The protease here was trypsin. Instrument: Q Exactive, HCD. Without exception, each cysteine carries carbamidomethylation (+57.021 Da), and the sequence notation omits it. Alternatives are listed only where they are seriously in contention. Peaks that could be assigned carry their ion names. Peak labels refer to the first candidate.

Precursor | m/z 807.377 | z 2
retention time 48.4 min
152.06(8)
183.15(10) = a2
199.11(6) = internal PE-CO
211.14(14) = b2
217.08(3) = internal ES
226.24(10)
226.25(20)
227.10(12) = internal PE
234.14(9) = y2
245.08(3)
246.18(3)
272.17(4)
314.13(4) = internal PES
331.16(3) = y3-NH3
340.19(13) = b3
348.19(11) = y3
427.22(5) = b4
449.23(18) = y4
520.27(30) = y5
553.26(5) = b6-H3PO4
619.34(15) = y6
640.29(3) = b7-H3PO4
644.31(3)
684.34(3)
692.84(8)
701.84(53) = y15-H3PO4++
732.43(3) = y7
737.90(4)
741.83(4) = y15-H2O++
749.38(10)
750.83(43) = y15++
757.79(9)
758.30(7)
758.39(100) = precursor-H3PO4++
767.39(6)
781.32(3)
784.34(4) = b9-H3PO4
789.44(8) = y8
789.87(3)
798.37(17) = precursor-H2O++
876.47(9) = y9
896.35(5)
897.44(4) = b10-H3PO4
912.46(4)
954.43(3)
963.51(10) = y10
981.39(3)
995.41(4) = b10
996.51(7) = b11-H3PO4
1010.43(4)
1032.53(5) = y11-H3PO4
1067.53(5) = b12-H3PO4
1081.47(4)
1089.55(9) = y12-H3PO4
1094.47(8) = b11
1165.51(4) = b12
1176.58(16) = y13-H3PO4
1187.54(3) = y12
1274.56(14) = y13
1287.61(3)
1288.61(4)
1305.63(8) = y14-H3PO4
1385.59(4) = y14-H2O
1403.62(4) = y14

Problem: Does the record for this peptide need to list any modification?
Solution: Yes. What should be reported: phosphorylation on S6.

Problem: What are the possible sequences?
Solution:
1) LPESGS(ph)SSGLVATNSK 0.98

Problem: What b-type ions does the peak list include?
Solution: b2, b3, b4, b10, b11 and b12.